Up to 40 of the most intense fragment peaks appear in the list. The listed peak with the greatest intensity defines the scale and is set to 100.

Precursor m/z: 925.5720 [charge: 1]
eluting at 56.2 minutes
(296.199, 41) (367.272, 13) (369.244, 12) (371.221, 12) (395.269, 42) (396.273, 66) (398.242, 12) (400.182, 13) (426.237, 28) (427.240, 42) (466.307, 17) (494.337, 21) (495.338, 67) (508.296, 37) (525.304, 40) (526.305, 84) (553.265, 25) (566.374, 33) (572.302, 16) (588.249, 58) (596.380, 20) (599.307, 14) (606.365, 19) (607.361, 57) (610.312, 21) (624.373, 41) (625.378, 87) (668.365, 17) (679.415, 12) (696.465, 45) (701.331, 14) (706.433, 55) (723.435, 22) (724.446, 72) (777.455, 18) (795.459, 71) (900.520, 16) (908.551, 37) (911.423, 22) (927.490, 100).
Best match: TQPVVVVAI
Confidence: near certain
PTMs: none; Calculated mass: 924.5644 Da; Error: +0.3 ppm; Share of listed intensity explained: 28%; Bond coverage: 5 of 8; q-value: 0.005; Observed mass: 924.565 Da; Order taken from the database: T1-Q2, P3-V4, A8-I9
Peak assignments:
ion	m/z
y7	696.465
internal PVVV	395.269
internal PVV	296.199
b6	624.373
b5	525.304
p-NH3	908.551
b4	426.237
b7	723.435
internal PVVVV	494.337
a6	596.380
b6-H2O	606.365
b8-NH3	777.455
a4	398.242
internal VVVA	369.244

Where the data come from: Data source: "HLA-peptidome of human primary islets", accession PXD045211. The analysed material came from Homo sapiens. Sample conditions: material: pancreatic islets; clinical group: non-diabetic donor; treatment: none (untreated); extract: HLA class I-bound peptides (W6/32 immunoprecipitation). There was no protease digestion in this experiment. Recorded on timsTOF SCP.